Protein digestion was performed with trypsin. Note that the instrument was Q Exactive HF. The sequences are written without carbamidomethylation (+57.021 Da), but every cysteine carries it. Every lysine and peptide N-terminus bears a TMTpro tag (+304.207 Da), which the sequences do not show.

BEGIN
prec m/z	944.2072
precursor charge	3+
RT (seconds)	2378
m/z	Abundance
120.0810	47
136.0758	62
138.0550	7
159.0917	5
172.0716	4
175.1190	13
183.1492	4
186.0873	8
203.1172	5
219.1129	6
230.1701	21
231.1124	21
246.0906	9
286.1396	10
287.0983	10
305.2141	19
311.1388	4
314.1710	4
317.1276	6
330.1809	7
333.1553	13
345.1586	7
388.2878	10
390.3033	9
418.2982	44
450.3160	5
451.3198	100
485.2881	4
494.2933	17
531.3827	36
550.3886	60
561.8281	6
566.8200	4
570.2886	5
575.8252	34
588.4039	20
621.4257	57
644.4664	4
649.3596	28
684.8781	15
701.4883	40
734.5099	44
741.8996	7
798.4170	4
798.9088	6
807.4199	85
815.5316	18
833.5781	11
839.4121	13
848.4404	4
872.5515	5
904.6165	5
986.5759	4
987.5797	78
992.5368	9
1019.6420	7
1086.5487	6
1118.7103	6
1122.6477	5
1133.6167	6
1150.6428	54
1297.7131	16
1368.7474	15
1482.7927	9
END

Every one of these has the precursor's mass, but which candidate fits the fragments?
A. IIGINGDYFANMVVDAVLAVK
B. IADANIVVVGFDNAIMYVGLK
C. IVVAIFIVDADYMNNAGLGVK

A, which is IIGINGDYFANMVVDAVLAVK.

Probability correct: 0.99
Assignments: Imm-F (120.0810); Imm-Y (136.0758); int(NG) (172.0716); int(AN) (186.0873); int(FA) (219.1129); int(NM) (246.0906); int(VDA) (286.1396); int(NGD) (287.0983); cleaved tag (305.2141); int(YF) (311.1388); int(VVD) (314.1710); int(ANM) (317.1276); int(FAN) (333.1553); int(NMV) (345.1586); a1 (390.3033); b1 (418.2982); y1 (451.3198); b2 (531.3827); y2 (550.3886); b3 (588.4039); y3 (621.4257); b4 (701.4883); y4 (734.5099); b5 (815.5316); y5 (833.5781); b6 (872.5515); y6 (904.6165); b7 (987.5797); y7 (1019.6420); y8 (1118.7103); a8 (1122.6477); b8-NH3 (1133.6167); b8 (1150.6428); b9 (1297.7131); b10 (1368.7474); b11 (1482.7927)